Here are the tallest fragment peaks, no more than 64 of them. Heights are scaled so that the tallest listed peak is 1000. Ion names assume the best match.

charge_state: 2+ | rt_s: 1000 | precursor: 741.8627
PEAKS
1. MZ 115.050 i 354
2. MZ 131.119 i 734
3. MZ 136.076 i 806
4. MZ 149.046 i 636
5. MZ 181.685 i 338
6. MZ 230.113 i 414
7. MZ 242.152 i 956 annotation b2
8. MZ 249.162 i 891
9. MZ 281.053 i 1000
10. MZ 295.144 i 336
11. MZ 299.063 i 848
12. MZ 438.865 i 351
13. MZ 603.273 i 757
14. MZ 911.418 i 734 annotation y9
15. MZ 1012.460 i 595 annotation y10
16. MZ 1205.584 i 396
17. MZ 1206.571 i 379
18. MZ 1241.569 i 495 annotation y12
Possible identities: {"LQTQTGSGTN(+0.98)AEFK": "50%"}

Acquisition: The sample material stems from Saccharomyces cerevisiae. Sample conditions: material: mitochondria; genotype: wild type; method: Orbitrap Exploris 480, DDA positive mode. Proteins were cut into peptides with trypsin. The fragments were produced by HCD.